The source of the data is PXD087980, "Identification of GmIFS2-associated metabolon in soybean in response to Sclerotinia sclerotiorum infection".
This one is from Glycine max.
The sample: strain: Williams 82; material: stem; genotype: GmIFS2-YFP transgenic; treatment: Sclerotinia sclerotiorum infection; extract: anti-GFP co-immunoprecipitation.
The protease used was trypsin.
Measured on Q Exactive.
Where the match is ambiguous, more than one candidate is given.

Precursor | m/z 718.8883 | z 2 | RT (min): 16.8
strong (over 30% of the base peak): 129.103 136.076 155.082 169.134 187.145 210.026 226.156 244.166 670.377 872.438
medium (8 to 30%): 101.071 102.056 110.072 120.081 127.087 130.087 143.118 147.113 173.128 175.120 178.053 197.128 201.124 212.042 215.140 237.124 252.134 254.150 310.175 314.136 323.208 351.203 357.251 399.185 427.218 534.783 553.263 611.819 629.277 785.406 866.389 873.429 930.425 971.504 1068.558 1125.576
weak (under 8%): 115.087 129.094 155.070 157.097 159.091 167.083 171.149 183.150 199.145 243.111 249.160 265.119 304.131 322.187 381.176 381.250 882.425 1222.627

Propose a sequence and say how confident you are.
TLPGPVSDPSELPK
Conf.: 99%

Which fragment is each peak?
244.17: y2 | 670.38: y6 | 187.15: a2 | 155.08: int. PG | 129.10: y1-H2O | 872.44: y8 | 226.16: y2-H2O | 127.09: int. PG-CO | 147.11: y1 | 534.78: y10++ | 553.26: int. PGPVSD | 215.14: b2 | 351.20: b4-H2O | 197.13: b2-H2O | 1125.58: y11 | 399.19: int. PVSD | 314.14: int. PSE | 357.25: y3 | 427.22: int. PSEL | 971.50: y9 | 785.41: y7 | 611.82: y12++ | 102.06: imm E | 252.13: int. PGP | 1068.56: y10 | 130.09: y1-NH3 | 254.15: int. GPV | 1222.63: y12

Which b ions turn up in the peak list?
b2.

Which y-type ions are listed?
y1, y2, y3, y6, y7, y8, y9, y10, y11 and y12.